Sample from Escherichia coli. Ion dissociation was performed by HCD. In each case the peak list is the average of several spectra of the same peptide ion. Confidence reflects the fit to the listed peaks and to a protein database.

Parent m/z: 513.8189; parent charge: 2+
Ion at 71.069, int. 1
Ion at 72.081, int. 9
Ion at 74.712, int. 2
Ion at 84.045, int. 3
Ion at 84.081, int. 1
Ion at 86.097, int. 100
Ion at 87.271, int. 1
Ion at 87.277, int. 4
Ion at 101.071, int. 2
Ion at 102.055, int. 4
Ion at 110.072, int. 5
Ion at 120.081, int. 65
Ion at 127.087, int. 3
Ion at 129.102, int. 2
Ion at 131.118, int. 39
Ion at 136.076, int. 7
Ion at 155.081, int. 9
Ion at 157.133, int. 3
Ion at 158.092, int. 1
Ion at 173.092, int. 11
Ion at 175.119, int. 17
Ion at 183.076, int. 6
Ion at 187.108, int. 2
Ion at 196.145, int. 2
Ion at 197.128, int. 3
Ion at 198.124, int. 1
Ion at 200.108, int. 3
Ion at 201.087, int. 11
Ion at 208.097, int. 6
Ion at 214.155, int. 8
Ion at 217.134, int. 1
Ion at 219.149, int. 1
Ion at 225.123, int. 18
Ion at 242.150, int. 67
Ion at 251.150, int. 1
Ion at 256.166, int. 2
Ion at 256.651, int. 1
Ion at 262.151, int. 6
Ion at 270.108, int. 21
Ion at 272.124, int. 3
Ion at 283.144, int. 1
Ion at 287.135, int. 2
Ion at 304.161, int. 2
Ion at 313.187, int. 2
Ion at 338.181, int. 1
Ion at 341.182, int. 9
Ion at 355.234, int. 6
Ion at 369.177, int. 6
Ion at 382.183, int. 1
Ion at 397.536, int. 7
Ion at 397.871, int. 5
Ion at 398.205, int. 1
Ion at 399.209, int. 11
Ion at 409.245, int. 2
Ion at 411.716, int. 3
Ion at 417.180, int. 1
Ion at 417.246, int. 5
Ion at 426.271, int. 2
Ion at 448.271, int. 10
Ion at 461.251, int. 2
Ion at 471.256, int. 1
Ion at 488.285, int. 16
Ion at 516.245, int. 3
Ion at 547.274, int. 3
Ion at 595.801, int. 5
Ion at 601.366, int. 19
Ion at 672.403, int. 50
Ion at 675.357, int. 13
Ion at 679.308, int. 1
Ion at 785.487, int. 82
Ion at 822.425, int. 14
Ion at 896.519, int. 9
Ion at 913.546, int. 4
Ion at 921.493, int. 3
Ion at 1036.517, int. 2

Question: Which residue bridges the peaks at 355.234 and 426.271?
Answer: The match is alanine (A): gap 71.037, residue mass 71.037.

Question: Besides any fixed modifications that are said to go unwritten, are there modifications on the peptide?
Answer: No, none.

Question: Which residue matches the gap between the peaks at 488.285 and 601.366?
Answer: With a residue mass of 113.084, leucine or isoleucine (L/I) matches the gap of 113.081.

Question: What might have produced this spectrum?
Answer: {"LQIALALER": 0.99}

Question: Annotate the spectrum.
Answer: imm. E-H2O at 84.045 | imm. L/I at 86.097 | imm. Q at 101.071 | imm. E at 102.055 | y1-NH3 at 158.092 | y1 at 175.119 | a2 at 214.155 | b2-NH3 at 225.123 | b2 at 242.150 | int ALA at 256.166 | y2-NH3 at 287.135 | y2 at 304.161 | int QIA at 313.187 | b3 at 355.234 | b4-NH3 at 409.245 | y3 at 417.246 | b4 at 426.271 | y8-H2O(2+) at 448.271 | y4-NH3 at 471.256 | y4 at 488.285 | y5 at 601.366 | y6 at 672.403 | y7 at 785.487 | y8-NH3 at 896.519 | y8 at 913.546

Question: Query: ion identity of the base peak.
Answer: m/z: 86.097 | Ion: imm. L/I | Description: the immonium ion of leucine or isoleucine

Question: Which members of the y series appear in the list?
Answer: y1, y2, y3, y4, y5, y6, y7 and y8.